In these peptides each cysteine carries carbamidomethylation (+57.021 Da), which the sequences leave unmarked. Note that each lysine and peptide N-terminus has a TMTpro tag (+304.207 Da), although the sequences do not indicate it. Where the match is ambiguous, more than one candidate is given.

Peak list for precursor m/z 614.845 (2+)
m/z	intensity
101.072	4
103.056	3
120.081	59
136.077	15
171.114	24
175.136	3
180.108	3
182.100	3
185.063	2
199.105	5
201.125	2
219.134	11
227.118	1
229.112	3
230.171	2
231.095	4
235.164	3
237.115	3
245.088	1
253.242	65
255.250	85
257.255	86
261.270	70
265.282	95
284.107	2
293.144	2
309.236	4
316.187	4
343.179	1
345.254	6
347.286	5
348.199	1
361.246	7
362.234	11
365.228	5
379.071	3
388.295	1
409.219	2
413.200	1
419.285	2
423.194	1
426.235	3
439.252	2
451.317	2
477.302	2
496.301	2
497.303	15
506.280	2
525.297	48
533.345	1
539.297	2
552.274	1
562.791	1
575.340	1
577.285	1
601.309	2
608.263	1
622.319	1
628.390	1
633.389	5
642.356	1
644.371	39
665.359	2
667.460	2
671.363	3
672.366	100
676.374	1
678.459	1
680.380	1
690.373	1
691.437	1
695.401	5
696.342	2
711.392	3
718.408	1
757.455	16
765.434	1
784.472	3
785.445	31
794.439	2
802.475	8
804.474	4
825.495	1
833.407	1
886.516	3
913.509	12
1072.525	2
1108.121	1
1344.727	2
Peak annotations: b3 (672.366), Imm-F (120.081), b2 (525.297), a3 (644.371), b4 (785.445), a4 (757.455), a2 (497.303), Imm-Y (136.077), b5 (913.509), b1 (362.234), y2 (219.134), Imm-Q (101.072), y3 (316.187), y4-H2O (426.235), y2-H2O (201.125)
Best hit: GYFIQPTV
Confidence: confident, 98%
Modified residues: only the fixed ones; Elemental formula: C53[13C]7H90N10[15N]2O15; Intensity explained: 39%; Bonds covered: 6 of 7; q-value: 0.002; Stretches of unproven order: T7-V8

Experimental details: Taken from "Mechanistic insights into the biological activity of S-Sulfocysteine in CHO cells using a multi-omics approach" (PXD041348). Species sampled: Cricetulus griseus. Experimental condition: run type: fraction series; strain: CHO-K1 GS; material: cells; extract: tryptic peptides, high pH reversed-phase fraction; fraction: fraction 3. Proteins were subjected to digestion with trypsin. Data acquired on timsTOF Pro.